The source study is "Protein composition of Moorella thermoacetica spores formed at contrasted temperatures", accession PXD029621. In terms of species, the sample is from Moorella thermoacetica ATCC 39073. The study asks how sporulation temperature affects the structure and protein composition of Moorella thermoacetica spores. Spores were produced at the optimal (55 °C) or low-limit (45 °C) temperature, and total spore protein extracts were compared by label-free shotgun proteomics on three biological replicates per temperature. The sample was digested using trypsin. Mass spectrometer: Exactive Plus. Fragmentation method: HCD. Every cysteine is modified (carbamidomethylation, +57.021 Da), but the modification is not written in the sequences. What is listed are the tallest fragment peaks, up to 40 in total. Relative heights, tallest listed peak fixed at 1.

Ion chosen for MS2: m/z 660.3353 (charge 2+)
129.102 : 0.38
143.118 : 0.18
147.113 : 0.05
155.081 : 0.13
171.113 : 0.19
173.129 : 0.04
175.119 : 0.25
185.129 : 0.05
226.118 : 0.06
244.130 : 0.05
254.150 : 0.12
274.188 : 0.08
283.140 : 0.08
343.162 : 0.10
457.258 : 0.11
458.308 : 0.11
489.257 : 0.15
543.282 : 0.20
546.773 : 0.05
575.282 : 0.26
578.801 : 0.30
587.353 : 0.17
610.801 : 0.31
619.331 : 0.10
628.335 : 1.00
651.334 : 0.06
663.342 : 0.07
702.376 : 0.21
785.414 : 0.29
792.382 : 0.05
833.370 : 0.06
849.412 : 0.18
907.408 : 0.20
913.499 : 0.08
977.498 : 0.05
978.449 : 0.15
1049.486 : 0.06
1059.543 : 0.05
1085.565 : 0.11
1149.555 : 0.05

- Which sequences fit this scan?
  VAGDKM(ox)DEAIVR 0.99

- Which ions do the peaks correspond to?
  175.12 (y1 +R); 274.19 (y2 +V); 458.31 (y4 +AI); 587.35 (y5 +E); 702.38 (y6 +D); 849.41 (y7 +M(ox)); 977.50 (y8 +K); 489.26 (y8++); 546.77 (y9++ +D); 1149.56 (y10 +G); 575.28 (y10++); 610.80 (y11++ +A); 171.11 (b2 +VA); 343.16 (b4 +GD); 785.41 (y7-CH4SO); 457.26 (y8-CH4SO++); 1085.57 (y10-CH4SO); 543.28 (y10-CH4SO++); 578.80 (y11-CH4SO++); 143.12 (a2); 628.34 (precursor-CH4SO++); 651.33 (precursor-H2O++)

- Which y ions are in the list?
  y1, y2, y4, y5, y6, y7, y8, y9, y10 and y11.